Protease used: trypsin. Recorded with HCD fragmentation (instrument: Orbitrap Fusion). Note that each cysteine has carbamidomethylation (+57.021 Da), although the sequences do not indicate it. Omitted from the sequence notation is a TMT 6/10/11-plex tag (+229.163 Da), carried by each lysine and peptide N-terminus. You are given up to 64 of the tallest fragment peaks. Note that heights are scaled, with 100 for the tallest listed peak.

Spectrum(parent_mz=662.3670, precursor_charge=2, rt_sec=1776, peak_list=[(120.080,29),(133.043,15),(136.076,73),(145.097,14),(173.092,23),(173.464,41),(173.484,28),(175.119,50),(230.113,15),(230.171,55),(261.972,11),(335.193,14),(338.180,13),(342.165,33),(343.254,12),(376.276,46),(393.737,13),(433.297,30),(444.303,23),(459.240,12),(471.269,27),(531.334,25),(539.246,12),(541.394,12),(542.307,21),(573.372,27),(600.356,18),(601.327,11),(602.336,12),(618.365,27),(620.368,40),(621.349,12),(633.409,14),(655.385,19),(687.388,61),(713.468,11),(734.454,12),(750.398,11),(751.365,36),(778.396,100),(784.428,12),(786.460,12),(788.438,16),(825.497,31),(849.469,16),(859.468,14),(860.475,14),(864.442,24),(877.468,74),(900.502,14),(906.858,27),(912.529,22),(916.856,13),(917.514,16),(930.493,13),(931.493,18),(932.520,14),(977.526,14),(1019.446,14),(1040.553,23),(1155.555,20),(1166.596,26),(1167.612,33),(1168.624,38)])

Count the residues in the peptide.
Its length is 9 residues.

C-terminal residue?
Arginine (R)

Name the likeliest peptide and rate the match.
YGWDLLATR
Probability: 0.95
Alternatives: -

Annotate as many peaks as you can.
- Imm-Y, 136.076
- y1, 175.119
- intact tag, 230.171
- y5, 573.372
- b4, 751.365
- b5, 864.442
- y8, 931.493
- b6, 977.526

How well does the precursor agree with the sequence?
Error in ppm: +0.7 (calculated m/z 662.3666).

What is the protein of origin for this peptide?
Eukaryotic translation initiation factor 3 subunit 7 (CHLRE_05g242300v5, A0A2K3DSI2), residues 253 to 261.